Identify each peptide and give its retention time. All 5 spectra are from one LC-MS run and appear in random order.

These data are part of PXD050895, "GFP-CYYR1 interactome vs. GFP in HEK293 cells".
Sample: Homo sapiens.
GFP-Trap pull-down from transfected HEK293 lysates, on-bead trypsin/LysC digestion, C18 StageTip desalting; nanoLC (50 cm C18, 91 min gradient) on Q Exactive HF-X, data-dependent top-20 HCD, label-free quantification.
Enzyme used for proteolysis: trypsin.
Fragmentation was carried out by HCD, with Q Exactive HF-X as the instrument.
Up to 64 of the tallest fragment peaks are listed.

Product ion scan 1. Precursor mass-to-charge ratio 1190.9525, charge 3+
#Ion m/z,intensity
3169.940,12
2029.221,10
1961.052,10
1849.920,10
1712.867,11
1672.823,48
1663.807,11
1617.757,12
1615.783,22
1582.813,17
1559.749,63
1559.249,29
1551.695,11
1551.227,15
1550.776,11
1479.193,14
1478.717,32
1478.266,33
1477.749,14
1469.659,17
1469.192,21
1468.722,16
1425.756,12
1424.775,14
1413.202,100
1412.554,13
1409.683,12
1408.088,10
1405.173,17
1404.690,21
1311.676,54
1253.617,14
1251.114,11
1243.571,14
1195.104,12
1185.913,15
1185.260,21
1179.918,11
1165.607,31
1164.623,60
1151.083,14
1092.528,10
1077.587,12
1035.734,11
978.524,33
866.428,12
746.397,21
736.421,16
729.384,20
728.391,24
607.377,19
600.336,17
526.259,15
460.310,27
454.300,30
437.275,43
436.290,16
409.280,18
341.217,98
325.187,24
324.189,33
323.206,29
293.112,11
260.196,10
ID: QVLLYEPQVNSPKDFTEGTLFSVNQEFSLIK
Est. probability: 99%
Fragment matches: 260.196: y2 | 293.112: int. YE | 323.206: b3-H2O | 324.189: b3-NH3 | 325.187: int. PQV | 341.217: b3 | 436.290: b4-H2O | 437.275: b4-NH3 | 454.300: b4 | 460.310: y4 | 526.259: int. PQVNS | 600.336: b5-NH3 | 607.377: y5 | 728.391: b6-H2O | 729.384: b6-NH3 | 736.421: y6 | 746.397: b6 | 978.524: y8 | 1077.587: y9 | 1164.623: y10 | 1185.260: precursor-NH3(3+) | 1195.104: b21-H2O(2+) | 1251.114: y22(2+) | 1311.676: y11 | 1404.690: y25-NH3(2+) | 1409.683: b25-NH3(2+) | 1413.202: y25(2+) | 1424.775: y12 | 1468.722: y26-H2O(2+) | 1477.749: y26(2+) | 1550.776: y27-NH3(2+) | 1559.249: y27(2+) | 1559.749: y27(2+)+i | 1582.813: y14 | 1615.783: y28(2+) | 1712.867: b30(2+)
Recorded at 95.8 min

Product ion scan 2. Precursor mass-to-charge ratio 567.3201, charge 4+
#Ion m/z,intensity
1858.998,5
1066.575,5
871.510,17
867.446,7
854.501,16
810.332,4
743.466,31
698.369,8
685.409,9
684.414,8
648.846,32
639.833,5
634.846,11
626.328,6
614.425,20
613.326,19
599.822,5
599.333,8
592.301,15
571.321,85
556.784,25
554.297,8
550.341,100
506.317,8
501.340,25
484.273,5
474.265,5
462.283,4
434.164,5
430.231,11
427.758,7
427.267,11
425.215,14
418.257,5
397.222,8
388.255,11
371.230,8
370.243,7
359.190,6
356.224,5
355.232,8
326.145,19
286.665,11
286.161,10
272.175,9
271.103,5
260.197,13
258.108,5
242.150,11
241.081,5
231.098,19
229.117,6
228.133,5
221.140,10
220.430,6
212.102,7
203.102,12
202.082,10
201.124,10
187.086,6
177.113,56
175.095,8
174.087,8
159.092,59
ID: TEKAPKDQVDIAVQELLQLK
Est. probability: 99%
Fragment matches: 203.102: a2 | 231.098: b2 | 260.197: y2 | 355.232: int. LLQ | 359.190: b3 | 370.243: y3-H2O | 371.230: y3-NH3 | 388.255: y3 | 427.758: y7-NH3(2+) | 430.231: b4 | 501.340: y4 | 556.784: b10(2+) | 613.326: b11(2+) | 614.425: y5 | 639.833: b12-H2O(2+) | 648.846: b12(2+) | 743.466: y6 | 854.501: y7-NH3
Recorded at 76.3 min

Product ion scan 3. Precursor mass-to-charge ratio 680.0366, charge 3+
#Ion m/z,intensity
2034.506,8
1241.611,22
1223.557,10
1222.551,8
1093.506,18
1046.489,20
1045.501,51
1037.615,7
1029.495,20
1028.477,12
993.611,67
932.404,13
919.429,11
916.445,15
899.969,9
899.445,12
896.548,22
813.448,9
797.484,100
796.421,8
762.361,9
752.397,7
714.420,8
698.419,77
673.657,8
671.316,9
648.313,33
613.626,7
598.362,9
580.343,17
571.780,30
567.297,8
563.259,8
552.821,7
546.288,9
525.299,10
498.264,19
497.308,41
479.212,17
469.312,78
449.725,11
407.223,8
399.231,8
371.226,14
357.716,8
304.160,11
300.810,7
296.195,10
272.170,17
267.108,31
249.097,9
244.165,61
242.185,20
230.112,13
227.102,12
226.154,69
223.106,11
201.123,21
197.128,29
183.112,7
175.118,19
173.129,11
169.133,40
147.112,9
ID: IKELNNTCEPVVTQPKPK
Est. probability: 99%
Fragment matches: 147.112: y1 | 169.133: int. PV-CO | 173.129: int. VT-CO | 183.112: int. VT-H2O | 197.128: int. PV | 201.123: int. VT | 226.154: y2-H2O | 227.102: int. EP | 230.112: int. TQ | 242.185: b2 | 244.165: y2 | 296.195: int. PVV | 371.226: b3 | 407.223: b7(2+) | 449.725: b8-H2O(2+) | 469.312: y4 | 497.308: y9(2+) | 525.299: int. PVVTQ | 552.821: y10-H2O(2+) | 563.259: b10-NH3(2+) | 571.780: b10(2+) | 580.343: b5-H2O | 598.362: b5 | 698.419: y6 | 796.421: b7-NH3 | 797.484: y7 | 813.448: b7 | 896.548: y8 | 899.445: b8-NH3 | 916.445: b8 | 993.611: y9 | 1028.477: b9-NH3 | 1045.501: b9 | 1241.611: b11
Recorded at 33.4 min

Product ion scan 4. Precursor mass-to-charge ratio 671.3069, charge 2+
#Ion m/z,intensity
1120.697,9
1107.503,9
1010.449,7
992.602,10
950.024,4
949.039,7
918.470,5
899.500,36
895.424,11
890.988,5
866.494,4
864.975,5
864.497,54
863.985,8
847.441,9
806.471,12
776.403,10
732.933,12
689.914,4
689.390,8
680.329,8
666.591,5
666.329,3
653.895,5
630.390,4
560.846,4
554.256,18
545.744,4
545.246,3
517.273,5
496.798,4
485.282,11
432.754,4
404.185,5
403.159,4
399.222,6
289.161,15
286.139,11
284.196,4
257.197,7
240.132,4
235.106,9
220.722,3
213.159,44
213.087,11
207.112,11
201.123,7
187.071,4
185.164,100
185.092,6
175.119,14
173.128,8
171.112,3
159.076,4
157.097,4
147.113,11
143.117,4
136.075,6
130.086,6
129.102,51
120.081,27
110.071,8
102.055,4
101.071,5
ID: FSPDSQYIDNR
Est. probability: 99%
Fragment matches: 101.071: immonium Q | 120.081: immonium F | 136.075: immonium Y | 175.119: y1 | 207.112: a2 | 235.106: b2 | 289.161: y2 | 404.185: y3 | 517.273: y4 | 545.246: y9-H2O(2+) | 545.744: y9-NH3(2+) | 554.256: y9(2+) | 680.329: y5 | 895.424: y7 | 1010.449: y8 | 1107.503: y9
Probably co-isolated: IVADFSASVKKPHTLLQR (3+, m/z 670.72): 213.159: b2 | 284.196: b3 | 399.222: b4 | 630.390: y5 | 864.497: y7 | 992.602: y8 | 1120.697: y9
Recorded at 42.5 min

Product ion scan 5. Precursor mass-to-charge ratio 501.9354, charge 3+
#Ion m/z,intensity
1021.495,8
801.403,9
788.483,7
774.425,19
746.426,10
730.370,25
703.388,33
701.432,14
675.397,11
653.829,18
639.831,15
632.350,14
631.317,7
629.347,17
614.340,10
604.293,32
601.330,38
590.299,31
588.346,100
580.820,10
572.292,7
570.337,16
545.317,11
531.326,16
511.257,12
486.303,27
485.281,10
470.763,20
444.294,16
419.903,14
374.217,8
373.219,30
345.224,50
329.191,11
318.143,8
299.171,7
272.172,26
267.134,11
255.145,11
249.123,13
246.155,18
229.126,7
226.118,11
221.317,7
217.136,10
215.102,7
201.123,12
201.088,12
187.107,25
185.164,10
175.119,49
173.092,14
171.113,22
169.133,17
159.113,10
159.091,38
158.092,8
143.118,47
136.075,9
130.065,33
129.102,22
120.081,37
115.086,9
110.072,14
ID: ARFGLSAAEDITPR
Est. probability: 99%
Fragment matches: 120.081: immonium F | 158.092: y1-NH3 | 175.119: y1 | 255.145: y2-NH3 | 272.172: y2 | 373.219: y3 | 486.303: y4 | 545.317: b5 | 601.330: y5 | 614.340: b6-H2O | 632.350: b6 | 675.397: a7 | 703.388: b7 | 730.370: y6 | 746.426: a8 | 774.425: b8 | 801.403: y7
Recorded at 49.8 min